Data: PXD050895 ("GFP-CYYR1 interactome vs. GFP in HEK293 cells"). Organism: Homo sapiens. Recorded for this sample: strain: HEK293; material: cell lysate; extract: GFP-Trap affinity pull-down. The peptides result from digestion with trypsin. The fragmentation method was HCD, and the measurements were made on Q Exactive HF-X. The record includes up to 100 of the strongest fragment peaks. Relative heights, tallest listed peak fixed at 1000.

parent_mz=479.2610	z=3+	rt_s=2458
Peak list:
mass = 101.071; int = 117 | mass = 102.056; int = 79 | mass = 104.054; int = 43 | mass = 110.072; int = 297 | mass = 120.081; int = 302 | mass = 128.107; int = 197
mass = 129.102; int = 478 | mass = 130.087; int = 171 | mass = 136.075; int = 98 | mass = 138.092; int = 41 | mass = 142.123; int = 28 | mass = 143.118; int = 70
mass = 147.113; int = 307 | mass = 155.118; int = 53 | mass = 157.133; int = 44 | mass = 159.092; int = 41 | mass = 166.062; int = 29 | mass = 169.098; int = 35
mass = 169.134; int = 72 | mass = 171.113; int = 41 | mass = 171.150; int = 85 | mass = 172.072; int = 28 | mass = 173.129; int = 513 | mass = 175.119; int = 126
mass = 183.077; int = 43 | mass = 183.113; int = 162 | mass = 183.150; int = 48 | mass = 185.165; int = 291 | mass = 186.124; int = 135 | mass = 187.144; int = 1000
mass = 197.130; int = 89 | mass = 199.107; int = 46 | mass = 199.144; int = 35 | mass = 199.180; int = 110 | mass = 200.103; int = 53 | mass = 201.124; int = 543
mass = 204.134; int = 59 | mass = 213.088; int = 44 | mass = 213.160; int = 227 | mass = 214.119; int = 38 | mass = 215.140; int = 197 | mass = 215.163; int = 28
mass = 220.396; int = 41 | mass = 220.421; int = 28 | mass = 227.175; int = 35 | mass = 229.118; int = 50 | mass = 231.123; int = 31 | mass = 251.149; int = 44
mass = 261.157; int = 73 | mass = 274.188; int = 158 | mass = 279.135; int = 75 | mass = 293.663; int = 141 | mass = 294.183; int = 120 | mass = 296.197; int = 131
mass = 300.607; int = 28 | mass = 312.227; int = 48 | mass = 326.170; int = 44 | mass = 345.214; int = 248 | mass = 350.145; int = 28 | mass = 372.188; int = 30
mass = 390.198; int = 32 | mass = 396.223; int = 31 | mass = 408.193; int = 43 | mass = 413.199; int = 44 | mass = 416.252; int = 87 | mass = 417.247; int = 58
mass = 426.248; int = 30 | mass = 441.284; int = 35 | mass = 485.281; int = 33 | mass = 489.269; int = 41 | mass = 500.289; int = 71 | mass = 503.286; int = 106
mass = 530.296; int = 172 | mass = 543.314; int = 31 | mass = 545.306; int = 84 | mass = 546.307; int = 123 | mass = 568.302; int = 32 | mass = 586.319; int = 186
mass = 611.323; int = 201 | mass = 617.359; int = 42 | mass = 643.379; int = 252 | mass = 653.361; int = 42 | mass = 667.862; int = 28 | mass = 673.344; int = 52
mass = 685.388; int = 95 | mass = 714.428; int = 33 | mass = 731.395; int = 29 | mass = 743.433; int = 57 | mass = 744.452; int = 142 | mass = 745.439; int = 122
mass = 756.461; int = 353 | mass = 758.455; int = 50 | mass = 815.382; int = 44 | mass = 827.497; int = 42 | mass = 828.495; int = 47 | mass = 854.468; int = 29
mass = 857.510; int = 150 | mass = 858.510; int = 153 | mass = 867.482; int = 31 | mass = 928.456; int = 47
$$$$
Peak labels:
102.056 imm(E)
110.072 imm(H)
120.081 imm(F)
129.102 y1-H2O
130.087 y1-NH3
147.113 y1
187.144 a2
197.130 b2-H2O
204.134 y3++
215.140 b2
294.183 y2
413.199 b4-H2O
426.248 y7++
503.286 y9++
611.323 y11++
667.862 y12++
714.428 y6
Assignment: TLSEGPHHVALFK, confident
Elemental formula: C66H102N18O18
Matched intensity: 32%
Bond coverage: 8 of 12
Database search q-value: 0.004
Source protein: Dynamin-like GTPase OPA1, mitochondrial (OPA1, O60313)
Location: 330-342
Precursor neutral mass: 1434.761 Da